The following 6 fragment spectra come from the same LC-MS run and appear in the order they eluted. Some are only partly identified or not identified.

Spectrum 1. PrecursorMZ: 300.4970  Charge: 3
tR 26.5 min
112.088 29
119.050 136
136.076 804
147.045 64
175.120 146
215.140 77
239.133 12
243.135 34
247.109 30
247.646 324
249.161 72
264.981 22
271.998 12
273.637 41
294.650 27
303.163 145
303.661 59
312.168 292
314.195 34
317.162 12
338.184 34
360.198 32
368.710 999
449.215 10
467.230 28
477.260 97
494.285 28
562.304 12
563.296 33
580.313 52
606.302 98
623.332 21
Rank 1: YLEYRR
Chance of being right: 95%
Calculated monoisotopic mass: 898.4661 Da
Identified fragments: y1 +R at 175.120; y3 +YR at 494.285; y3²⁺ at 247.646; y4 +E at 623.332; y4²⁺ at 312.168; y5²⁺ +L at 368.710; y2-NH3 at 314.195; y3-NH3 at 477.260; y3-NH3²⁺ at 239.133; y4-NH3 at 606.302; y4-H2O²⁺ at 303.163; y5-NH3²⁺ at 360.198; a2 at 249.161; internal-LE-CO at 215.140; internal-LE at 243.135; internal-EYR at 449.215; internal-LEYR at 562.304; imm R-NH3 at 112.088; imm Y at 136.076

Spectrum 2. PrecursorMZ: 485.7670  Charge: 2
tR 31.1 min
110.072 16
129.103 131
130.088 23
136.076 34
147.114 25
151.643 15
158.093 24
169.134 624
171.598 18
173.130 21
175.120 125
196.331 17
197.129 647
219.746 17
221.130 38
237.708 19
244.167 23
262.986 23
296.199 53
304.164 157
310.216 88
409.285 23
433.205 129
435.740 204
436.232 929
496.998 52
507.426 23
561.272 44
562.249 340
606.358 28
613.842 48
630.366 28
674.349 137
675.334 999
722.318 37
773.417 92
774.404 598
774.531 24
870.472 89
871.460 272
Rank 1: VPVIQ(deam)EER
Chance of being right: 99%
Calculated monoisotopic mass: 969.5131 Da | Protein: Non-structural maintenance of chromosomes element 4 homolog A (NSMCE4A, Q9NXX6)
Identified fragments: y1 +R at 175.120; y2 +E at 304.164; y3 +E at 433.205; y4 +Q(deam) at 562.249; y5 +I at 675.334; y6 +V at 774.404; y7 +P at 871.460; y7²⁺ at 436.232; b2 +VP at 197.129; b3 +V at 296.199; b4 +I at 409.285; y1-NH3 at 158.093; a2 at 169.134; internal-PVI at 310.216

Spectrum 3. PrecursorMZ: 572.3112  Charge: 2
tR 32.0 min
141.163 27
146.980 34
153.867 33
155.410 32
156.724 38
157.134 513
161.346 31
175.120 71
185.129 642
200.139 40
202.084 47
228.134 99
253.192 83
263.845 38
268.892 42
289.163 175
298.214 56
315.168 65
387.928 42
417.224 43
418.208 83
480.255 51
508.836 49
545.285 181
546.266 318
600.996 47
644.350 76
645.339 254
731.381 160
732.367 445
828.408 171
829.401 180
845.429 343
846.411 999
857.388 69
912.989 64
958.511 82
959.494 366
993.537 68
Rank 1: ALINSVQQ(deam)NR
Chance of being right: 40%
Other candidates: ALINSVQ(deam)QNR, 40%; ALIN(deam)SVQQNR, 15%
Positional isomers that this scan does not fully resolve.
Protein: Non-structural maintenance of chromosomes element 4 homolog A (NSMCE4A, Q9NXX6)
Identified fragments (best match): y1 +R at 175.120; y2 +N at 289.163; y3 +Q(deam) at 418.208; y4 +Q at 546.266; y5 +V at 645.339; y6 +S at 732.367; y7 +N at 846.411; y8 +I at 959.494; y8²⁺ at 480.255; b2 +AL at 185.129; b3 +I at 298.214; y7-H2O at 828.408; a2 at 157.134; internal-IN-CO at 200.139; internal-NS at 202.084; internal-IN at 228.134; internal-INS at 315.168

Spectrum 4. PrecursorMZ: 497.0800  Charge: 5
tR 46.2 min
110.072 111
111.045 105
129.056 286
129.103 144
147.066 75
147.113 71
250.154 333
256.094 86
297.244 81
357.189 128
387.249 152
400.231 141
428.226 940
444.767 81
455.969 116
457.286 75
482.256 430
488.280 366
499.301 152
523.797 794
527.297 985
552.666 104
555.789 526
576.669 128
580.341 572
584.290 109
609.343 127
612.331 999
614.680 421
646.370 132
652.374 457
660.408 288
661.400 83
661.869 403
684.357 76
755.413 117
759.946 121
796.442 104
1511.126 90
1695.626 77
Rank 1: AREAVLDAHFLVLASDLGKEKAK
Chance of being right: 90%
Calculated monoisotopic mass: 2480.3751 Da | Protein: Non-structural maintenance of chromosomes element 4 homolog A (NSMCE4A, Q9NXX6)
Identified fragments: y1 +K at 147.113; y6 at 660.408; y7²⁺ +L at 387.249; y8²⁺ +D at 444.767; y9²⁺ +S at 488.280; y10²⁺ +A at 523.797; y11²⁺ +L at 580.341; y14²⁺ +FLV at 759.946; y17³⁺ +DAH at 614.680; y18³⁺ +L at 652.374; b3 +ARE at 357.189; b4 +A at 428.226; b5 +V at 527.297; b7 +LD at 755.413; b9²⁺ +AH at 482.256; b10²⁺ +F at 555.789; b11²⁺ +L at 612.331; b12²⁺ +V at 661.869; y1-H2O at 129.103; a4 at 400.231; a5 at 499.301; imm H at 110.072

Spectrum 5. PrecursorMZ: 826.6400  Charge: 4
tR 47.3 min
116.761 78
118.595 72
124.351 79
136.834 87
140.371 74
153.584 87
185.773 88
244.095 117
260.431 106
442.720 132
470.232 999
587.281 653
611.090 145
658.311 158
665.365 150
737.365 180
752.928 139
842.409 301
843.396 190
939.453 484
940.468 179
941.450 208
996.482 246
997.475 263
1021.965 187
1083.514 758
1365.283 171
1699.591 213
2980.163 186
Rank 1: NQDEINKNVMSAFGLTDDQVSGPPSAPAEDR as its M+1 isotope
Chance of being right: 45%
Other candidates: N(deam)QDEINKNVMSAFGLTDDQVSGPPSAPAEDR, 5%; NQ(deam)DEINKNVMSAFGLTDDQVSGPPSAPAEDR, 5%
Identified fragments (best match): y5 at 587.281; y6 +A at 658.311; y9 +PPS at 939.453; y9²⁺ at 470.232; y10 +G at 996.482; y11 +S at 1083.514; b7 at 842.409; internal-QD at 244.095

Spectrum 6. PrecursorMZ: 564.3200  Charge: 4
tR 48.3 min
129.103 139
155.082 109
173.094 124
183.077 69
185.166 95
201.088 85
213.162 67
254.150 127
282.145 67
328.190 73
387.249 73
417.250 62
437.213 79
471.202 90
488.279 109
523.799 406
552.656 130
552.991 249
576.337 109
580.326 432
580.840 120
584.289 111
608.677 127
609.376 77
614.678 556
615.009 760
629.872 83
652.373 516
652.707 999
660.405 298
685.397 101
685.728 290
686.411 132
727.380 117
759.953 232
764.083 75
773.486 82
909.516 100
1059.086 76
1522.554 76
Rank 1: EAVLDAHFLVLASDLGKEKAK
Chance of being right: 99%
Calculated monoisotopic mass: 2253.2369 Da | Protein: Non-structural maintenance of chromosomes element 4 homolog A (NSMCE4A, Q9NXX6)
Identified fragments: y6 at 660.405; y7 +L at 773.486; y7²⁺ at 387.249; y9²⁺ +SD at 488.279; y10²⁺ +A at 523.799; y12²⁺ +VL at 629.872; y13²⁺ +L at 686.411; y14²⁺ +F at 759.953; y15³⁺ +H at 552.656; y16³⁺ +A at 576.337; y17³⁺ +D at 614.678; y18³⁺ +L at 652.373; y19³⁺ +V at 685.397; b2 +EA at 201.088; y1-H2O at 129.103; b2-H2O at 183.077; b3-H2O at 282.145; a2 at 173.094; internal-VL-CO at 185.166; internal-VL at 213.162; internal-VLD at 328.190; internal-LDAH at 437.213; internal-DAHF at 471.202; y15³⁺ M+1 at 552.991; y17³⁺ M+1 at 615.009; y18³⁺ M+1 at 652.707

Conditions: The sample is from Homo sapiens. Proteins were cut into peptides with trypsin. MS2 fragmentation method: HCD.